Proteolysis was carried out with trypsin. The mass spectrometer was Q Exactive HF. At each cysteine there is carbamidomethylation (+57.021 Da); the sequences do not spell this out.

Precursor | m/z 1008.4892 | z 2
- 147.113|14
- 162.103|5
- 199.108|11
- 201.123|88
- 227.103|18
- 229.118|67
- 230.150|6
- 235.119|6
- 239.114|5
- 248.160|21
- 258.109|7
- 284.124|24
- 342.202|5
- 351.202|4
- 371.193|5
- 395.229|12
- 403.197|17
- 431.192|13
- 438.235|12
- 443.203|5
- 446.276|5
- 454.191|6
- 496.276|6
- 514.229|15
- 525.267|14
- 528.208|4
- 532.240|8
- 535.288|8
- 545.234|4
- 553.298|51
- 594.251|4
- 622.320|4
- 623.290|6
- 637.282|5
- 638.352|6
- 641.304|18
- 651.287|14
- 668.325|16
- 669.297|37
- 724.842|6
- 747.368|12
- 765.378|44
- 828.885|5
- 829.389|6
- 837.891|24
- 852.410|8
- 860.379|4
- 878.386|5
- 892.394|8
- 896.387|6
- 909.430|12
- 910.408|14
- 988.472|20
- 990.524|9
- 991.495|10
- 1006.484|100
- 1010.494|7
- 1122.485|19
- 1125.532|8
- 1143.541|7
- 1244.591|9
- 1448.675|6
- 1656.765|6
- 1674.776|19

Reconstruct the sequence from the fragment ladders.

In neutral form, the 2+ precursor at m/z 1008.4892 has a mass of 2014.964 Da.

y series, read from the C-terminus, beginning at water plus a proton (19.018):
y1 147.113: +128.095 = K
y2 248.160: +101.047 = T
y3 395.229: +147.069 = F
y4 496.276: +101.047 = T
y5 553.298: +57.022 = G
y6 668.325: +115.027 = a gap consistent with D
y7 765.378: +97.053 = P
y8 852.410: +87.032 = S
y9 909.430: +57.020 = G
y10 1006.484: +97.054 = P
y11 1143.541: +137.057 = H
y12 1244.591: +101.050 = T
y14 1448.675: +204.084 = tentatively F + G, order unknown
y16 1674.776: +226.101 = tentatively E + P, order unknown
Subtracting the last y ion from MH+: 341.20 = an unread stretch

b ladder, starting at 1.007 for a proton, read from the N-terminus:
b2 229.118: +228.111 = tentatively D + L/I, or E + V, or M + P, order unknown
b3 342.202: +113.084 = L/I
b ion 1010.494: +668.292 = an unread stretch

Together the steps give {228.111}L{226.101}{204.084}THPGSP{115.027}GTFTK, with each open stretch written as its mass. Leu and Ile weigh the same, so both are written L.

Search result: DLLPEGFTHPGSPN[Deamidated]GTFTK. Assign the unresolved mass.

228.111 Da is DL, whose residues add up to 228.111.
226.101 Da is PE, whose residues add up to 226.095.
204.084 Da is GF, whose residues add up to 204.090.
115.027 Da is N[Deamidated], whose residues add up to 115.027.
The peptide's calculated mass is 2014.964 Da.

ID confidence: 99%
Annotation: 147.11: y1, 199.11: int(PE-CO), 201.12: a2, 227.10: int(PE), 229.12: b2, 230.15: y2-H2O, 235.12: int(HP), 239.11: int(TH), 248.16: y2, 284.12: int(PEG), 342.20: b3, 395.23: y3, 431.19: int(PEGF), 443.20: int(GFTH), 454.19: int(PGSPN[Deamidated]), 496.28: y4, 532.24: int(PEGFT), 535.29: y5-H2O, 553.30: y5, 668.33: y6, 669.30: int(PEGFTH), 724.84: y14 2+, 747.37: y7-H2O, 765.38: y7, 828.89: y16-H2O 2+, 829.39: y16-H2O 2+ isotope, 837.89: y16 2+, 852.41: y8, 909.43: y9, 988.47: y10-H2O, 1006.48: y10, 1010.49: b9, 1125.53: y11-H2O, 1143.54: y11, 1244.59: y12, 1448.68: y14, 1656.77: y16-H2O, 1674.78: y16